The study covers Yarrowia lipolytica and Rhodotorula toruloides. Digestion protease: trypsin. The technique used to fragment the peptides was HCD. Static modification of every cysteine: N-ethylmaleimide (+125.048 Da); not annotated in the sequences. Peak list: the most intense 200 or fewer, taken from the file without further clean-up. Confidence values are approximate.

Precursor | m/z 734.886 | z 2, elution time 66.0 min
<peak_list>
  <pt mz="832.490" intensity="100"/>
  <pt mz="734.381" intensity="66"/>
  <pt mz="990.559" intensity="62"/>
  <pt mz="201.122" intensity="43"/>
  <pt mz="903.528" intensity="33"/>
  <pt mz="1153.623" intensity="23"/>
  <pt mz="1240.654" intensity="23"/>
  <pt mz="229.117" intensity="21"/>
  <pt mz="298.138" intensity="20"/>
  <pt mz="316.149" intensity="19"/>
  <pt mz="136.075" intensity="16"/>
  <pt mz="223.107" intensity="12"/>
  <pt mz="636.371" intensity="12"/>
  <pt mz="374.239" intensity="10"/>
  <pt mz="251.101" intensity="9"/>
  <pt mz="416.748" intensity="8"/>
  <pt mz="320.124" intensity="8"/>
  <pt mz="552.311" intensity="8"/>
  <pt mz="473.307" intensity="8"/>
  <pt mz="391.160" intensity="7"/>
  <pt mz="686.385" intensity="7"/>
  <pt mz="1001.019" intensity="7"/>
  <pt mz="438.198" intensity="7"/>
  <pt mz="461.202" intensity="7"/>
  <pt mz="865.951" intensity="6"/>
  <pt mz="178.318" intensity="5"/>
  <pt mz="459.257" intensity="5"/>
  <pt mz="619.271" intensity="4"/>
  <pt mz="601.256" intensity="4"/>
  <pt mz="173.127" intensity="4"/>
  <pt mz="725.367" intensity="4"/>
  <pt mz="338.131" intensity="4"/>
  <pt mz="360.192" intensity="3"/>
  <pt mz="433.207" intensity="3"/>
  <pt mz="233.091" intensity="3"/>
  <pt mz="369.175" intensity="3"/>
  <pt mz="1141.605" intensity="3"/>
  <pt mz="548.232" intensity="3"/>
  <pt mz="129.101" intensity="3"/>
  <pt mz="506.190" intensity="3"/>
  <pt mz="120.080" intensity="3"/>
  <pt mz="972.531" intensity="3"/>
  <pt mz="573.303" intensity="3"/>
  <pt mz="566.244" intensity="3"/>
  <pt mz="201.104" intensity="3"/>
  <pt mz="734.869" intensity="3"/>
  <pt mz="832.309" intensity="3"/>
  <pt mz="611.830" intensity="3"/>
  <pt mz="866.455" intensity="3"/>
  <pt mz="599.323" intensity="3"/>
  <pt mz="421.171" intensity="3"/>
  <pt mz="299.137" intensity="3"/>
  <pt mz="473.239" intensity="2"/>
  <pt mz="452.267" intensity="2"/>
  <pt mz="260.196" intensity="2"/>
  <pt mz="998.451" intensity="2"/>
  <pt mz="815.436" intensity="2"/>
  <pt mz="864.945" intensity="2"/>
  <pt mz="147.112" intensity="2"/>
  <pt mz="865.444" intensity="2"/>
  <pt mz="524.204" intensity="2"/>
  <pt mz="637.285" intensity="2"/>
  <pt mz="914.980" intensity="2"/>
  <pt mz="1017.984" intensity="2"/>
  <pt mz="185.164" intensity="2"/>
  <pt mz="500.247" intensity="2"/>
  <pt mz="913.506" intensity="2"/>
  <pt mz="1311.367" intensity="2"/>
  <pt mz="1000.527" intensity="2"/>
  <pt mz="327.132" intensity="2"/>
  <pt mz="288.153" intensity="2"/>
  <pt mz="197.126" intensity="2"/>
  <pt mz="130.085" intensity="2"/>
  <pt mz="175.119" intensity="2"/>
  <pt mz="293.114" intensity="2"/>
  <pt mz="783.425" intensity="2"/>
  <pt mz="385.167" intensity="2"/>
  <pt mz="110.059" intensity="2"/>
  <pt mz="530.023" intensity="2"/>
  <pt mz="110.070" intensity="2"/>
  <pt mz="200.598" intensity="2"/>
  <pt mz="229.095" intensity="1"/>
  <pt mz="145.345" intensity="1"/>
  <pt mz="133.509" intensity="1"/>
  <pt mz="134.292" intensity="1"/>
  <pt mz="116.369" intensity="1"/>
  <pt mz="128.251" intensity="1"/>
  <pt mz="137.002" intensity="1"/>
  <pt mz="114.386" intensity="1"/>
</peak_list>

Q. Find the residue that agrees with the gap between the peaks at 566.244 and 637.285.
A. They sit 71.041 apart, and that matches alanine (A) (residue mass 71.037).

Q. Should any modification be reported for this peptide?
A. None to report.

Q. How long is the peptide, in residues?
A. Residues: 13.

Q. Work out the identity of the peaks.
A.
- y1-18, 129.101
- y1-17, 130.085
- immonium Y, 136.075
- y1, 147.112
- int PV, 197.126
- a2, 201.122
- int SY-28, 223.107
- b2, 229.117
- int SY-18, 233.091
- int SY, 251.101
- y2, 260.196
- a3, 288.153
- b3-18, 298.138
- b3, 316.149
- int SYS-18, 320.124
- int SYS, 338.131
- int PVY, 360.192
- y3, 374.239
- y7(2+), 416.748
- y8(2+), 452.267
- int PVYV, 459.257
- b4-18, 461.202
- y4, 473.307
- b5-18, 548.232
- b5, 566.244
- int PVYVN, 573.303
- y11-18(2+), 611.830
- b6-18, 619.271
- y5, 636.371
- b6, 637.285
- int PVYVNI, 686.385
- y7, 832.490
- y8, 903.528
- y9, 990.559
- y10, 1153.623
- y11, 1240.654

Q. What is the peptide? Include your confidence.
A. DLSYSAPVYVNIK
Confidence: 99%
Runners-up: none found

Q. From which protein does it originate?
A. DNA-directed RNA polymerase subunit beta (Rt10032_c15g5549, A0A511KMB6, Rhodotorula toruloides), residues 256 to 268; it is shared, with other genes numbering 3.

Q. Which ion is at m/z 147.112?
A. At m/z 147.112 the ion is y1, which denotes the last residue (K), charge 1+.

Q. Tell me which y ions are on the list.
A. y1, y2, y3, y4, y5, y7, y8, y9, y10 and y11.